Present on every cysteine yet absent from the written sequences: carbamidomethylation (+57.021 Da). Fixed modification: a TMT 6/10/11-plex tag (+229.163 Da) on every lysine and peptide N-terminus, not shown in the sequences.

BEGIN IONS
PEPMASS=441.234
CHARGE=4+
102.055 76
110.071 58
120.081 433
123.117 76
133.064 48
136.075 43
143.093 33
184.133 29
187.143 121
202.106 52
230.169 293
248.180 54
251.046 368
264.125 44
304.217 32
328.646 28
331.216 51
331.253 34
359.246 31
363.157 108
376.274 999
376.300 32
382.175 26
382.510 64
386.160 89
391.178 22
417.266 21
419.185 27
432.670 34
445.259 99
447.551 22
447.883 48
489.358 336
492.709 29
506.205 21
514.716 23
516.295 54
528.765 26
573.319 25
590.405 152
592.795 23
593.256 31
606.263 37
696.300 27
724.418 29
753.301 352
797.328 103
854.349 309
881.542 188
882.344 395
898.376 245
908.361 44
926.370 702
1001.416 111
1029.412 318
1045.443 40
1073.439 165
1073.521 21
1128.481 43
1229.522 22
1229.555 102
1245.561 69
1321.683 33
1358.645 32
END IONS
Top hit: TNAENEFVTIK with a calcium ion in place of two protons (+37.947 Da) (unlocalised)
Reliability: 90%
Source protein: Keratin, type II cytoskeletal 1 (KRT1, P04264)
Organism: Homo sapiens
Observed mass: 1760.907 Da
Assignments: immonium E = 102.055, immonium F = 120.081, whole tag = 230.169, b1 = 331.216, y1-17 = 359.246, y1 = 376.274, a2 = 417.266, b2 = 445.259, y2 = 489.358, b3 = 516.295, y3 = 590.405, b5 = 797.328, a6 = 898.376, b6-18 = 908.361, b6 = 926.370, a7 = 1045.443, b7 = 1073.439

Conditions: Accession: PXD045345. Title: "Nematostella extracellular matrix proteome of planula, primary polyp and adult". The sample under study is from Nematostella vectensis. Conditions of this sample: material: decellularized mesoglea (extracellular matrix). The sample was digested using trypsin. The data come from Q Exactive.